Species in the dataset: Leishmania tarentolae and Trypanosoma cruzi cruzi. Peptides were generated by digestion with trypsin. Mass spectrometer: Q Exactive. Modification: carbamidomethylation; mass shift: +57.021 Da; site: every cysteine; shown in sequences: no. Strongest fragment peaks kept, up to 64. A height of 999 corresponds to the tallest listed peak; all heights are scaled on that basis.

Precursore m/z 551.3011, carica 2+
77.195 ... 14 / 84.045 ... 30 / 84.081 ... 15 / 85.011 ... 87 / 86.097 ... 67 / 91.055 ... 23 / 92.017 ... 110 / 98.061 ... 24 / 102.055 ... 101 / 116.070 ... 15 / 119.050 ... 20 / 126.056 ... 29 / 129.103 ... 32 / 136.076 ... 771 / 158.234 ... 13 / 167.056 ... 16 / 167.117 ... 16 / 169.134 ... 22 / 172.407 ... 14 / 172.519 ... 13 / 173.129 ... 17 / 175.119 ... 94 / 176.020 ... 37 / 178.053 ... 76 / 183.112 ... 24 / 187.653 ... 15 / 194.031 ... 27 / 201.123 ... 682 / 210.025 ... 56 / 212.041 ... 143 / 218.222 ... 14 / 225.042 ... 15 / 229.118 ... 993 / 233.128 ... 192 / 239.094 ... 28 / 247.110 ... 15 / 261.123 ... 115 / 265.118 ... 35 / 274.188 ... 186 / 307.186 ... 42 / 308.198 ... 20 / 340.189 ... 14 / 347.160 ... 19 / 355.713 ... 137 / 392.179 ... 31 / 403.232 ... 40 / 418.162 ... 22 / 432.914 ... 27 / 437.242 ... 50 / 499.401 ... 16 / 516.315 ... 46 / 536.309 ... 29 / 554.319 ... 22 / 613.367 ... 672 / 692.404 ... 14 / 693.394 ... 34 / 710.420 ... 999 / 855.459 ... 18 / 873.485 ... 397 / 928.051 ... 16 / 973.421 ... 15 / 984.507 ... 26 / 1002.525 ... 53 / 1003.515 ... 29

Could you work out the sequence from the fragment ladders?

The uncharged mass of the precursor at m/z 551.3011 (2+) is 1100.588 Da.

y series from the C-terminal end, starting value H2O + H+ (19.018):
y1 175.119: +156.101 = R
y2 274.188: +99.069 = V
y3 403.232: +129.044 = E
y4 516.315: +113.083 = L/I
y5 613.367: +97.052 = P
y6 710.420: +97.053 = P
y7 873.485: +163.065 = Y
y8 1002.525: +129.040 = E
From the final y ion to the whole peptide (MH+): 99.07 = V

In the b series, reading runs from the N-terminus and begins at a proton (1.007):
b2 229.118: +228.111 = tentatively D + L/I, or E + V, or M + P, order unknown
b3 392.179: +163.061 = Y

matched_peptide = VEYPPIEVR; calculated_mass = 1100.587 Da. Telling L from I takes more than these masses.

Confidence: confident, 99%
Peak labels:
- 84.045: immonium E-18
- 86.097: immonium L/I
- 102.055: immonium E
- 136.076: immonium Y
- 175.119: y1
- 201.123: a2
- 229.118: b2
- 233.128: internal YP-28
- 261.123: internal YP
- 274.188: y2
- 307.186: y5^2
- 308.198: internal PPI
- 340.189: internal PIE
- 355.713: y6^2
- 392.179: b3
- 403.232: y3
- 437.242: y7^2
- 516.315: y4
- 536.309: internal PPIEV
- 613.367: y5
- 692.404: y6-18
- 693.394: y6-17
- 710.420: y6
- 873.485: y7
- 984.507: y8-18
- 1002.525: y8